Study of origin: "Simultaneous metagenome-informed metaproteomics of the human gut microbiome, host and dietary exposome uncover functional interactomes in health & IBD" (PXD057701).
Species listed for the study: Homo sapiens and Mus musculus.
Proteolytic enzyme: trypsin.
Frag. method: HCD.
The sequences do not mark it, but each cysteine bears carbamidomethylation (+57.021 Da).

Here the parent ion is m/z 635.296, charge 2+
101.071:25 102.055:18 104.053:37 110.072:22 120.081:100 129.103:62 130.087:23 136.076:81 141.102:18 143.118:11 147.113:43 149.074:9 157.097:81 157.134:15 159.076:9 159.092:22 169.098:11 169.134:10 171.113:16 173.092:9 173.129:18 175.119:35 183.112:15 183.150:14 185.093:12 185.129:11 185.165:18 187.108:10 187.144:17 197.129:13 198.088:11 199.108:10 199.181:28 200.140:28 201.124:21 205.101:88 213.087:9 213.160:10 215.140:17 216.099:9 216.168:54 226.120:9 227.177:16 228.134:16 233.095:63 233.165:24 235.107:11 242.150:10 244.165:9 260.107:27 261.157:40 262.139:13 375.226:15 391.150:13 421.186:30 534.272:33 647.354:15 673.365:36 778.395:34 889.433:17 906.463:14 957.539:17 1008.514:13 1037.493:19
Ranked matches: {"TMMQMILCNK": 0.99}
Modified residues: only the fixed ones; Share of listed intensity explained: 35%; Backbone bonds with an ion: 7 of 9; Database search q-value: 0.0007; Source protein: Annexin A10 (Anxa10, Q9QZ10)
Assignments:
101.071,Q immonium
104.053,M immonium
129.103,y1-H2O
130.087,y1-NH3
147.113,y1
205.101,a2
233.095,b2
261.157,y2
391.150,int(MMQ)
421.186,y3
534.272,y4
647.354,y5
778.395,y6
889.433,y7-NH3
1037.493,y8